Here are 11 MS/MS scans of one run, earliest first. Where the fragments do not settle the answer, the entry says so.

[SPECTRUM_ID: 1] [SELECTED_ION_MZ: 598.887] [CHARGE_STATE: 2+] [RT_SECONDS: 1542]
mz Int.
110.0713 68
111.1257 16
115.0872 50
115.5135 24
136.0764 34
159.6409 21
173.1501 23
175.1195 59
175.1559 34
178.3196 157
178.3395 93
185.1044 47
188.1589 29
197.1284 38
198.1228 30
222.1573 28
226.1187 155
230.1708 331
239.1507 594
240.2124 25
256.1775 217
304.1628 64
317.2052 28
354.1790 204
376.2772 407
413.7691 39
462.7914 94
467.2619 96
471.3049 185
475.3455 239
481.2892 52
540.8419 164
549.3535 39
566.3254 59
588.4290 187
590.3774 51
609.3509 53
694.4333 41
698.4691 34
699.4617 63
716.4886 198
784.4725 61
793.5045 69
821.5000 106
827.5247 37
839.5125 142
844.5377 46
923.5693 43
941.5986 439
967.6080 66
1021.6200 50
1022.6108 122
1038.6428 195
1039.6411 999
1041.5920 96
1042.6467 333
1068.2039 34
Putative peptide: VRPQQLVK[TMT6plex] - 0.99
Calculated monoisotopic mass: 1195.7604 Da; Backbone bonds with an ion: 6 of 7
Peak identities: 239.1507 is b(2)-17 | 941.5986 is y(6) | 376.2772 is y(1) | 230.1708 is intact tag | 475.3455 is y(2) | 256.1775 is b(2) | 354.1790 is int(PQQ) | 716.4886 is y(4) | 588.4290 is y(3) | 471.3049 is y(6)^2 | 540.8419 is y(7)-17^2 | 226.1187 is int(PQ) | 821.5000 is b(7) | 467.2619 is int(PQQL) | 462.7914 is y(6)-17^2 | 793.5045 is a(7) | 699.4617 is y(4)-17 | 609.3509 is b(5) | 481.2892 is b(4) | 590.3774 is p-17^2 | 549.3535 is y(7)^2 | 827.5247 is y(5)-17 | 198.1228 is int(PQ-28)

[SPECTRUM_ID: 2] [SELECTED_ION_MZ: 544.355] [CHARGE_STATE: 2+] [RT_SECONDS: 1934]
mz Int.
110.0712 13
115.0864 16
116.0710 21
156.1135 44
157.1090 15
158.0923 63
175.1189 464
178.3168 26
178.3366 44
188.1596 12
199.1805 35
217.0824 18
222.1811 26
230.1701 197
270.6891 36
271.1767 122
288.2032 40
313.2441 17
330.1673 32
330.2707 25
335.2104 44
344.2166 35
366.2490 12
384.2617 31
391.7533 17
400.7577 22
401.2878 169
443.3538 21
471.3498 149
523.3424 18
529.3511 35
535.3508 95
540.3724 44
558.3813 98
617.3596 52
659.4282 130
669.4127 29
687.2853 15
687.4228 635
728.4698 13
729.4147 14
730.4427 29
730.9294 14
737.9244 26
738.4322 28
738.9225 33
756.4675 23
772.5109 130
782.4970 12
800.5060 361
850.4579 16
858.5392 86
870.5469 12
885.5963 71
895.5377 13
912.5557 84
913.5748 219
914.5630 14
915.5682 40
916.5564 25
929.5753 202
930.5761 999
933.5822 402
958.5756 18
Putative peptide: K[TMT6plex]LSELLR - 0.40; [TMT6plex]-KLSELLR - 0.35; anything else - 0.25
Peak identities for the first candidate: 687.4228 is b(4) | 175.1189 is y(1) | 800.5060 is b(5) | 230.1701 is intact tag | 401.2878 is y(3) | 471.3498 is b(2) | 772.5109 is a(5) | 659.4282 is a(4) | 271.1767 is y(2)-17 | 558.3813 is b(3) | 535.3508 is p-18^2 | 158.0923 is y(1)-17 | 617.3596 is y(5) | 540.3724 is b(3)-18 | 335.2104 is b(4)-18^2 | 288.2032 is y(2) | 344.2166 is b(4)^2 | 330.1673 is int(LSE) | 384.2617 is y(3)-17 | 730.4427 is y(6) | 669.4127 is b(4)-18 | 330.2707 is a(1) | 400.7577 is b(5)^2 | 443.3538 is a(2) | 217.0824 is int(SE) | 391.7533 is b(5)-18^2 | 157.1090 is y(1)-18 | 782.4970 is b(5)-18

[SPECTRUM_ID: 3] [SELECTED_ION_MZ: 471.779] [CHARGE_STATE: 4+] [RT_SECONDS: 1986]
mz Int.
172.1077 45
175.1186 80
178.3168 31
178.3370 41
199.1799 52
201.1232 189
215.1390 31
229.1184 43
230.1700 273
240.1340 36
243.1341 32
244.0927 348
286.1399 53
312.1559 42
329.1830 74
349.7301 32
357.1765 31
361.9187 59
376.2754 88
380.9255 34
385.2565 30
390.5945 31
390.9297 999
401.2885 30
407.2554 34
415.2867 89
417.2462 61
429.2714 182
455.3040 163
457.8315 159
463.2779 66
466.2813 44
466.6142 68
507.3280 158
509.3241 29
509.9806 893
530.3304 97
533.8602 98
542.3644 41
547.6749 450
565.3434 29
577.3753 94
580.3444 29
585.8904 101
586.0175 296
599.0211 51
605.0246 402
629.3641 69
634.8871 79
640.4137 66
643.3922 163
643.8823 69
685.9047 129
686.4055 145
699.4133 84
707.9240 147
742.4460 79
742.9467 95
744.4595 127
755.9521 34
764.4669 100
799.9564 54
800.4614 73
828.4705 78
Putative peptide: AGDLLEDSPK[TMT6plex]RPK[TMT6plex] - 0.99
Calculated monoisotopic mass: 1883.0882 Da; Backbone bonds with an ion: 9 of 12
Peak identities: 390.9297 is y(6)^3 | 509.9806 is y(9)^3 | 547.6749 is y(10)^3 | 605.0246 is y(12)^3 | 244.0927 is b(3) | 586.0175 is y(11)^3 | 230.1700 is intact tag | 201.1232 is int(DL-28) | 429.2714 is y(7)^3 | 707.9240 is y(8)^2 | 585.8904 is y(6)^2 | 764.4669 is y(9)^2 | 533.8602 is y(5)-17^2 | 577.3753 is y(6)-17^2 | 376.2754 is y(1) | 699.4133 is y(8)-17^2 | 634.8871 is y(7)-17^2 | 329.1830 is a(4) | 361.9187 is y(5)^3 | 286.1399 is int(GDL) | 229.1184 is int(DL) | 755.9521 is y(9)-17^2 | 243.1341 is int(LE) | 357.1765 is b(4) | 215.1390 is int(LE-28)

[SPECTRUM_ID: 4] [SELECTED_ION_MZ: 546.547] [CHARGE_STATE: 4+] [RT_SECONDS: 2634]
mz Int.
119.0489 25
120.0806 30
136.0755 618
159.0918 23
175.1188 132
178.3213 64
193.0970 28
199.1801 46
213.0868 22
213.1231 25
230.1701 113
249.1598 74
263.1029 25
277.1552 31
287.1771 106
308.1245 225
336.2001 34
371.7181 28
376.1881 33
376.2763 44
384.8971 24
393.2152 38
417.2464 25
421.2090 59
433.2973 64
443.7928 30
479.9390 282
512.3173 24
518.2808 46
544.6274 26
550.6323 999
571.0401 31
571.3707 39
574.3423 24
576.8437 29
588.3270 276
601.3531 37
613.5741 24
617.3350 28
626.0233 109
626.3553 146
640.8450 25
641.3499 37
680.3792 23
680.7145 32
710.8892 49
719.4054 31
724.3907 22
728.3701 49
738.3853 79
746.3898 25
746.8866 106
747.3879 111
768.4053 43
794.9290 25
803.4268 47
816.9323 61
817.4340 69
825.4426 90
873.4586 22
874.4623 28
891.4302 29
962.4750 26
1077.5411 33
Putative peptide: SGYLLPDTK[TMT6plex]AYGDRIER - 0.99
Calculated monoisotopic mass: 2182.1585 Da; Backbone bonds with an ion: 9 of 16
Peak identities: 550.6323 is y(12)^3 | 136.0755 is imm Y | 479.9390 is y(10)^3 | 588.3270 is y(13)^3 | 308.1245 is b(3) | 626.3553 is y(14)^3 isotope | 175.1188 is y(1) | 230.1701 is intact tag | 626.0233 is y(14)^3 | 287.1771 is y(4)^2 | 825.4426 is y(12)^2 | 249.1598 is int(YL-28) | 817.4340 is y(12)-17^2 isotope | 816.9323 is y(12)-17^2 | 421.2090 is b(4) | 710.8892 is b(11)-18^2 | 518.2808 is y(11)^3 | 768.4053 is y(11)-17^2 | 393.2152 is a(4) | 680.7145 is y(15)^3 isotope | 277.1552 is int(YL) | 719.4054 is y(10)^2 | 891.4302 is y(7)-17 | 962.4750 is y(8)-17 | 417.2464 is y(3) | 574.3423 is int(DTK[TMT6plex]) | 680.3792 is y(15)^3 | 213.0868 is int(PD)

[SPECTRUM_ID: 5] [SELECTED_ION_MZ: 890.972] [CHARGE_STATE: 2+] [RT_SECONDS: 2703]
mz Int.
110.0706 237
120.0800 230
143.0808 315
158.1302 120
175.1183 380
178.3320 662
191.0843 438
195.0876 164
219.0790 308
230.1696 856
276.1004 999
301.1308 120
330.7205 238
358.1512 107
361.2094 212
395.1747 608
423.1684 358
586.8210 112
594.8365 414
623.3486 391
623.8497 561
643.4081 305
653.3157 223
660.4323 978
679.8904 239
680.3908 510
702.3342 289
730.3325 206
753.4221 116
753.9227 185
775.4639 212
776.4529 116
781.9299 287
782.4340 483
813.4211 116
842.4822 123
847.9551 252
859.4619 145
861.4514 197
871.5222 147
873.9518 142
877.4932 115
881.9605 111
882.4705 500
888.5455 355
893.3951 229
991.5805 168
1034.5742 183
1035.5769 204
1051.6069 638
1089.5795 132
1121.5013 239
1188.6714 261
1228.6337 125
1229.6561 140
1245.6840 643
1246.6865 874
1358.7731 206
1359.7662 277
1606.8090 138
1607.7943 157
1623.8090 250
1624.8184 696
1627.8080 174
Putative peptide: SMGFIGHYLDQK[TMT6plex]R - 0.99
Calculated monoisotopic mass: 1779.9293 Da; Backbone bonds with an ion: 10 of 12
Peak identities: 276.1004 is b(3) | 660.4323 is y(3) | 1246.6865 is y(8) isotope | 230.1696 is intact tag | 1245.6840 is y(8) | 1051.6069 is y(6) | 395.1747 is a(4) | 623.8497 is y(8)^2 isotope | 782.4340 is y(11)^2 isotope | 191.0843 is a(2) | 594.8365 is y(7)^2 | 623.3486 is y(8)^2 | 175.1183 is y(1) | 423.1684 is b(4) | 888.5455 is y(5) | 219.0790 is b(2) | 643.4081 is y(3)-17 | 702.3342 is a(7) | 781.9299 is y(11)^2 | 1359.7662 is y(9) isotope | 1188.6714 is y(7) | 679.8904 is y(9)^2 | 1121.5013 is b(10) | 110.0706 is imm H | 120.0800 is imm F | 893.3951 is b(8) | 775.4639 is y(4) | 1358.7731 is y(9) | 730.3325 is b(7) | 1035.5769 is y(6)-17 isotope | 753.9227 is y(10)^2 isotope | 1034.5742 is y(6)-17 | 195.0876 is int(GH) | 871.5222 is y(5)-17 | 1606.8090 is b(12) | 301.1308 is int(HY) | 753.4221 is y(10)^2 | 881.9605 is p-18^2 | 358.1512 is int(GHY)

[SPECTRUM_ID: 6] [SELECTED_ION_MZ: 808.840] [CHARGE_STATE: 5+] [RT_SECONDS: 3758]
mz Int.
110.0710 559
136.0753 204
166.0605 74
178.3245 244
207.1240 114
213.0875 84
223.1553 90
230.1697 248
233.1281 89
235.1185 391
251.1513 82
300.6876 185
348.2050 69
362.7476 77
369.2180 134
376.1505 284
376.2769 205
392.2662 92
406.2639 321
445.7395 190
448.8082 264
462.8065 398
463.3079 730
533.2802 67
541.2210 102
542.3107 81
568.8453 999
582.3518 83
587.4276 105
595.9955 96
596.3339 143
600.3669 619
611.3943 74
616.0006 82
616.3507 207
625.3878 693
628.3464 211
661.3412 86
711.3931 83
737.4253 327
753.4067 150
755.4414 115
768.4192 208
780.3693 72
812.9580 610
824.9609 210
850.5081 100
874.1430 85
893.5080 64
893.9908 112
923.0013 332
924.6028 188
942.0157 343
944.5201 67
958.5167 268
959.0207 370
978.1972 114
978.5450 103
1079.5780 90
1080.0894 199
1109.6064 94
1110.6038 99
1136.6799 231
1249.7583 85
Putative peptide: [TMT6plex]-K[TMT6plex]HSLPDLPYDYGALEPHINAQIMQLHHSK[TMT6plex] - 0.99
Calculated monoisotopic mass: 4039.1711 Da; Backbone bonds with an ion: 21 of 28
Peak identities: 568.8453 is b(6)^2 | 463.3079 is y(2) | 625.3878 is b(7)^2 | 600.3669 is y(3) | 812.9580 is b(10)^2 | 110.0710 is imm H | 462.8065 is b(4)^2 | 235.1185 is int(PH) | 959.0207 is b(13)^2 isotope | 942.0157 is y(14)^2 | 923.0013 is b(12)^2 | 737.4253 is y(4) | 406.2639 is b(3)^2 | 376.1505 is int(PYD) | 958.5167 is b(13)^2 | 230.1697 is intact tag | 1136.6799 is b(6) | 628.3464 is y(14)^3 | 824.9609 is y(12)^2 | 768.4192 is y(11)^2 | 376.2769 is y(1) | 136.0753 is imm Y | 924.6028 is b(4) | 300.6876 is y(3)^2 | 596.3339 is y(13)^3 isotope | 369.2180 is y(4)^2 | 755.4414 is b(9)^2 | 207.1240 is int(PH-28) | 587.4276 is b(1) | 850.5081 is y(5) | 1110.6038 is y(7) isotope | 595.9955 is y(13)^3 | 1109.6064 is y(7) | 223.1553 is y(2)-18^2 | 1079.5780 is b(15)^2 | 661.3412 is int(PHINAQ) | 1249.7583 is b(7) | 213.0875 is int(PD) | 711.3931 is y(10)^2 | 582.3518 is y(3)-18 | 251.1513 is int(HI) | 542.3107 is b(10)^3 | 362.7476 is b(2)^2 | 348.2050 is int(PHI) | 533.2802 is int(PHINA)

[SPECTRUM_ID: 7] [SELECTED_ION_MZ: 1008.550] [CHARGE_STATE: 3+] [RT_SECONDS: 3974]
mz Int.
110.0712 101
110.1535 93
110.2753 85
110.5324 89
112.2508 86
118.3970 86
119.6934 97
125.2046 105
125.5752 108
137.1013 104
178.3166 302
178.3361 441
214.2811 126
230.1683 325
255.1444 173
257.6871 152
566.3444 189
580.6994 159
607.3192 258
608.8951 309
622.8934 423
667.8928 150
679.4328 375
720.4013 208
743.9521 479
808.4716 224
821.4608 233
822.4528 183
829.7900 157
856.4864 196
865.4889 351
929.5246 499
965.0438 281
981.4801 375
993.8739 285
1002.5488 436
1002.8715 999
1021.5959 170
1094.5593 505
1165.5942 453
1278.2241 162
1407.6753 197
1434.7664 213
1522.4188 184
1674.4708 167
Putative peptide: [TMT6plex]-RK[TMT6plex]EATSILEENQALC[Carbamidomethyl]TITSFPR picked at isotope +1 - 0.99
Calculated monoisotopic mass: 3021.6323 Da; Backbone bonds with an ion: 12 of 21
Peak identities: 1094.5593 is y(9) | 929.5246 is b(12)^2 | 743.9521 is b(9)^2 | 1165.5942 is y(10) | 1002.5488 is p-17^3 | 622.8934 is b(7)^2 | 679.4328 is b(8)^2 | 981.4801 is y(8) | 865.4889 is b(11)^2 | 230.1683 is intact tag | 965.0438 is b(13)^2 | 607.3192 is y(5) | 821.4608 is y(7) | 808.4716 is b(10)^2 | 720.4013 is y(6) | 856.4864 is b(11)-18^2 | 566.3444 is b(6)^2 | 255.1444 is y(2)-17 | 1021.5959 is b(14)^2

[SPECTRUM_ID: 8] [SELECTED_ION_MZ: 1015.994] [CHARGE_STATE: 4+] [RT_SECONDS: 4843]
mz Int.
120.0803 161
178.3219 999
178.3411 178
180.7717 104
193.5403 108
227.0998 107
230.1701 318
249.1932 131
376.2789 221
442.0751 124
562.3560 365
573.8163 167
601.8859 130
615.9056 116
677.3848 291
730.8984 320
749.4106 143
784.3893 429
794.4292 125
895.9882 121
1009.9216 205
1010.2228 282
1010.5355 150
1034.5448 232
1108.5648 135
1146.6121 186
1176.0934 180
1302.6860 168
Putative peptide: MK[TMT6plex]SEPDK[TMT6plex]ADPFSFEGPEIVDC[Carbamidomethyl]DGC[Carbamidomethyl]TIDWK[TMT6plex] - 0.90
Calculated monoisotopic mass: 4059.9513 Da; Backbone bonds with an ion: 7 of 28
Peak identities: 784.3893 is b(17)^3 | 562.3560 is y(2) | 730.8984 is b(9)^2 | 230.1701 is intact tag | 677.3848 is y(3) | 1034.5448 is b(14)^2 | 376.2789 is y(1) | 1176.0934 is b(17)^2 | 120.0803 is imm F | 1108.5648 is y(7)

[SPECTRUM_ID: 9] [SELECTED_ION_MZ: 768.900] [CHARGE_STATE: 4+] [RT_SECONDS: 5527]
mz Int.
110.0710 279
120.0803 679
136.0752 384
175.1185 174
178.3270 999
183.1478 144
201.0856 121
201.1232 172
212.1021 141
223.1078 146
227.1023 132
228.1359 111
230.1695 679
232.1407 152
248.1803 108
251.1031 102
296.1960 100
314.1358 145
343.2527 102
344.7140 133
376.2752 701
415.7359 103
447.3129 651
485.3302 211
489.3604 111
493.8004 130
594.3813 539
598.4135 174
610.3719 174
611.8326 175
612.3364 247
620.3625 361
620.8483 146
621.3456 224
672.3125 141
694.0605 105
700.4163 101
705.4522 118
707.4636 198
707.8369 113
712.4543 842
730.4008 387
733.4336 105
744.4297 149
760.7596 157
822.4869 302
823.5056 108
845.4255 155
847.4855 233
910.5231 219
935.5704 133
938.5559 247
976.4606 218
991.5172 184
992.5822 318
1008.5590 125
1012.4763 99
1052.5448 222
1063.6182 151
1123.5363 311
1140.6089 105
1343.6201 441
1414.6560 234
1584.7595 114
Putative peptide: FK[TMT6plex]DLNLAGTAEVGLAGYFMDHTVAFR - 0.90
Calculated monoisotopic mass: 3071.5742 Da; Backbone bonds with an ion: 10 of 25
Peak identities: 120.0803 is imm F | 230.1695 is intact tag | 1343.6201 is y(11) | 730.4008 is y(6) | 136.0752 is imm Y | 620.3625 is b(3) | 1123.5363 is y(9) | 110.0710 is imm H | 1414.6560 is y(12) | 847.4855 is b(5) | 976.4606 is y(8) | 175.1185 is y(1) | 845.4255 is y(7) | 672.3125 is y(11)^2 | 1584.7595 is y(14) | 707.8369 is y(12)^2 | 415.7359 is b(5)-17^2 | 700.4163 is int(K[TMT6plex]DLN) | 1012.4763 is y(19)-18^2

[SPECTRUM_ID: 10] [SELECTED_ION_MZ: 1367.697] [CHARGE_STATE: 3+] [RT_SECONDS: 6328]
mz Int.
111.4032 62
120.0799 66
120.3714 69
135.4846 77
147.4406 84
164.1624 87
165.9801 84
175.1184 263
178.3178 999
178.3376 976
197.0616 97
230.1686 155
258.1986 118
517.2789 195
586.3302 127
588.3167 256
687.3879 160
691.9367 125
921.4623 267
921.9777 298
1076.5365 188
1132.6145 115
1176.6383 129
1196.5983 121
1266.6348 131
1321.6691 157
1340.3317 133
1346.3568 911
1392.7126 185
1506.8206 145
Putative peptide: [TMT6plex]-GTEAVGSTFLEAIPM[Oxidation]SLPPDVEFNRPFLC[Carbamidomethyl]ILYDR picked at isotope +1 - 0.55; anything else - 0.45
Peak identities: 921.4623 is y(14)^2 | 175.1184 is y(1) | 588.3167 is b(4) | 517.2789 is b(3) | 1392.7126 is b(12) | 687.3879 is b(5) | 1321.6691 is b(11) | 230.1686 is intact tag | 1196.5983 is y(9) | 120.0799 is imm F

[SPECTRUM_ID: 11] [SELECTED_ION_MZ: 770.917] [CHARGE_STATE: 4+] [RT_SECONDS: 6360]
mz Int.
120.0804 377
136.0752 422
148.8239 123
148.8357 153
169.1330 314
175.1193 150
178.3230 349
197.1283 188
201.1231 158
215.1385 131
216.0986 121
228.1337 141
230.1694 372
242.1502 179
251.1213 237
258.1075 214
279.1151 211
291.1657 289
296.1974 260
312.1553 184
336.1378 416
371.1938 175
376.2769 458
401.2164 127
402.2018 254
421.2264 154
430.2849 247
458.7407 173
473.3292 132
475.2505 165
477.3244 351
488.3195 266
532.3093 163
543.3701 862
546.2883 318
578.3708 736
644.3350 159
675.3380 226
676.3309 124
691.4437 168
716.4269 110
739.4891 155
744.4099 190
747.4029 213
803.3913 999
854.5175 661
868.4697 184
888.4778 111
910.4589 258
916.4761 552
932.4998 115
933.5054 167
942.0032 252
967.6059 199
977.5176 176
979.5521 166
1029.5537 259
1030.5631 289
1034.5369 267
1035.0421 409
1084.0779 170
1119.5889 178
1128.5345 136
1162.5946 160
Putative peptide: MFGIPVVVAVNAFK[TMT6plex]TDTESELDLISR - 0.99
Calculated monoisotopic mass: 3079.6467 Da; Backbone bonds with an ion: 14 of 25
Peak identities: 336.1378 is b(3) | 1035.0421 is y(16)^2 isotope | 120.0804 is imm F | 230.1694 is intact tag | 1034.5369 is y(16)^2 | 488.3195 is y(4) | 296.1974 is int(PVV) | 942.0032 is y(14)^2 | 251.1213 is a(2) | 279.1151 is b(2) | 744.4099 is b(7) | 868.4697 is y(13)^2 | 1119.5889 is y(18)^2 | 977.5176 is y(15)^2 | 1084.0779 is y(17)^2 | 1162.5946 is y(10) | 175.1193 is y(1) | 932.4998 is y(8) | 716.4269 is y(6)

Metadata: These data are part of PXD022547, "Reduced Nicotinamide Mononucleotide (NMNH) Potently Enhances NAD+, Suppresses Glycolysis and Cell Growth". Sample species: Homo sapiens. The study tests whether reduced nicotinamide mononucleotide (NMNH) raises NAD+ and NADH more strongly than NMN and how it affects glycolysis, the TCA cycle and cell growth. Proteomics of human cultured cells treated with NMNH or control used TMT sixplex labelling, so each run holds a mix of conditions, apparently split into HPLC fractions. The sample: material: cultured cells. Peptides were produced with trypsin as the protease. Measured on Orbitrap Fusion Lumos (HCD).